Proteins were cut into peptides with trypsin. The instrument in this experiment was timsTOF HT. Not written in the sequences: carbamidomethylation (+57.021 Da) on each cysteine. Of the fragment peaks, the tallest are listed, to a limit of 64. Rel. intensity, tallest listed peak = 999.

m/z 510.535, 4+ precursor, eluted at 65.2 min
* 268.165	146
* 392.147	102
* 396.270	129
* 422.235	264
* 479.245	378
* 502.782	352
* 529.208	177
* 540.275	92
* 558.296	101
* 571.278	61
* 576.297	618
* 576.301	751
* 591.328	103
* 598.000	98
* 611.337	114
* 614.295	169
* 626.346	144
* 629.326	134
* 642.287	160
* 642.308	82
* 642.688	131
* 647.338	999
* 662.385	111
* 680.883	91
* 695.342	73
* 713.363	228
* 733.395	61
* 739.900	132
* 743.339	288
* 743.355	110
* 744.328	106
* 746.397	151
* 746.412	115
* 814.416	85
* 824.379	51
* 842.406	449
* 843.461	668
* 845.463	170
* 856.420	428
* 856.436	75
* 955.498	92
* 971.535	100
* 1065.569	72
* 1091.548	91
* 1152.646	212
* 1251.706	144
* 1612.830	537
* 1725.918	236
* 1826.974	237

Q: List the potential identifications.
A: IVTLHDFEIKPVAPGSTSK (0.99)

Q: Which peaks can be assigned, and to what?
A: 479.245 y5 | 576.301 y6 | 647.338 y7 | 746.397 y8 | 843.461 y9 | 422.235 y9^2 | 971.535 y10 | 680.883 y13^2 | 1612.830 y15 | 1725.918 y16 | 1826.974 y17 | 642.688 y18^3 | 955.498 b8 | 558.296 y6-H2O | 629.326 y7-H2O | 268.165 internal PVA | 392.147 internal DFE | 529.208 internal HDFE

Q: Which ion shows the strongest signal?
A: The peak at m/z 647.338 is the ion y7, which here means the last 7 residues (APGSTSK), charge 1+.